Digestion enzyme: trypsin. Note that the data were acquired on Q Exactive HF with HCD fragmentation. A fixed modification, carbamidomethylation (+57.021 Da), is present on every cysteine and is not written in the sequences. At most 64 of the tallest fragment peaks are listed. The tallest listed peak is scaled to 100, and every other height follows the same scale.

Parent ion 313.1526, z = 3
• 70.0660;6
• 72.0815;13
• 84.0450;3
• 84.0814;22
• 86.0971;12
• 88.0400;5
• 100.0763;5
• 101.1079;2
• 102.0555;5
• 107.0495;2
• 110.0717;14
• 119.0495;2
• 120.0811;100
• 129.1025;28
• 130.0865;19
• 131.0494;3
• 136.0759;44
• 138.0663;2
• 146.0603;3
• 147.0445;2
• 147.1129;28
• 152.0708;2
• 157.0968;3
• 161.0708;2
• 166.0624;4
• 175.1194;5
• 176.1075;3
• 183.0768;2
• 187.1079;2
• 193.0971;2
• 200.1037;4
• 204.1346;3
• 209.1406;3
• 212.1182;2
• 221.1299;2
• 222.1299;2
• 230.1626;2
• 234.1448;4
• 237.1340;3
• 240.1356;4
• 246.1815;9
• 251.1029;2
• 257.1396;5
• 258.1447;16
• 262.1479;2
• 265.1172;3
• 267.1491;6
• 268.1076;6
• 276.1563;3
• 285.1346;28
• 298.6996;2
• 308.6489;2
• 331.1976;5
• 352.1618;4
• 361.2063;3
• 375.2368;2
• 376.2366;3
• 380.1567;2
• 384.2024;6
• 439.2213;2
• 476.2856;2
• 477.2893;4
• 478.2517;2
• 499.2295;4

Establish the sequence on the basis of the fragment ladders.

Precursor (3+) at m/z 313.1526: neutral mass 936.436 Da.

With water plus a proton (19.018) as the starting point, the y ladder from the C-terminus reads:
y1 147.1129: +128.0951 = K
y2 276.1563: +129.0434 = E
y3 439.2213: +163.0650 = Y
How far from the last y ion to MH+? 498.22 = a gap that this step does not resolve

b ions: N-terminus first, starting mass one proton (1.007):
b2 285.1346: +284.1273 = a gap that could be F + H
b3 384.2024: +99.0678 = V
b4 499.2295: +115.0271 = D
Step from the last b ion to MH+ less water: 420.20 = a gap that this step does not resolve

That gives <gap 284.1273>VDYEK; these steps do not settle the rest.

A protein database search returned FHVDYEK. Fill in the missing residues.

- FH: calculated 284.127, observed 284.1273
The whole peptide comes to 936.434 Da, against 936.436 measured.

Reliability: firm, 99%
Fragment ions:
72.0815 immonium V
84.0450 immonium E-H2O
84.0814 immonium K-NH3
88.0400 immonium D
101.1079 immonium K
102.0555 immonium E
110.0717 immonium H
120.0811 immonium F
129.1025 y1-H2O
130.0865 y1-NH3
136.0759 immonium Y
147.1129 y1
209.1406 internal HV-CO
237.1340 internal HV
257.1396 a2
258.1447 y2-H2O
276.1563 y2
285.1346 b2
352.1618 internal HVD
384.2024 b3
439.2213 y3
499.2295 b4